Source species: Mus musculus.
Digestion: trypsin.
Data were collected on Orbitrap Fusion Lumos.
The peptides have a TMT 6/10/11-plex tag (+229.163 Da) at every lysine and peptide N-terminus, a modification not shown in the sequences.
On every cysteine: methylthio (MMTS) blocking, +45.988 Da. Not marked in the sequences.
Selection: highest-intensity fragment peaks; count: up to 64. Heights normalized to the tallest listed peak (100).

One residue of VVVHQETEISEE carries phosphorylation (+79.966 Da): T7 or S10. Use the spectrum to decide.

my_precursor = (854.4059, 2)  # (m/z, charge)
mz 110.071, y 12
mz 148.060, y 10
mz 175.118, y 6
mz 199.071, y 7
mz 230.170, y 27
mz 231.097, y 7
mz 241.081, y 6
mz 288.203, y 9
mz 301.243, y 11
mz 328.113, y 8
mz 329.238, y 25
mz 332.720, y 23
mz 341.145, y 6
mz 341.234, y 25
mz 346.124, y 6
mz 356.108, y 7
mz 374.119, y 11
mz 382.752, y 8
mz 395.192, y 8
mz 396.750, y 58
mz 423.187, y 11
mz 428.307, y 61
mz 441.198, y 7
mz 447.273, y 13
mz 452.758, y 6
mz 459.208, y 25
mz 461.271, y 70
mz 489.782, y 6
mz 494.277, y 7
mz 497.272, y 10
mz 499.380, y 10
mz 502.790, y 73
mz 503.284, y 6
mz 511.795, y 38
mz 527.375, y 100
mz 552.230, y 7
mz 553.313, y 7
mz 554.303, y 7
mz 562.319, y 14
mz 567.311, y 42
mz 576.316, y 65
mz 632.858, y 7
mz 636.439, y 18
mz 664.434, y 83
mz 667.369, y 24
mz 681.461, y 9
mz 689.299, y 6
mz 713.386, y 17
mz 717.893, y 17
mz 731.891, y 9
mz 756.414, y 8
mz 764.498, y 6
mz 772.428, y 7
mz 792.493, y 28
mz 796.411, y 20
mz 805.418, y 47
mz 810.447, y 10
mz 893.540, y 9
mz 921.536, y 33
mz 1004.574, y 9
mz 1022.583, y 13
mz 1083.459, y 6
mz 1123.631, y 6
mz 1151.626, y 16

Modification at S10 explains b7(2+) at 511.795, b8(2+) at 576.316 and b8 at 1151.626; modification at T7 does not. Assigned site S10: VVVHQETEIS[+79.9663]EE.

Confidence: 99%
Matched peaks:
110.071 imm(H)
148.060 y1
230.170 tag ion
231.097 internal ET
301.243 a1
329.238 b1
346.124 y3-H3PO4
428.307 b2
452.758 b6-NH3(2+)
459.208 y4-H3PO4
461.271 b6(2+)
499.380 a3
502.790 b7-H2O(2+)
503.284 b7-NH3(2+)
511.795 b7(2+)
527.375 b3
567.311 b8-H2O(2+)
576.316 b8(2+)
632.858 b9(2+)
636.439 a4
664.434 b4
667.369 b10-H3PO4(2+)
689.299 y6-H3PO4
731.891 b11-H3PO4(2+)
764.498 a5
792.493 b5
805.418 precursor-H3PO4(2+)
893.540 a6
921.536 b6
1004.574 b7-H2O
1022.583 b7
1083.459 y9-H3PO4
1123.631 a8
1151.626 b8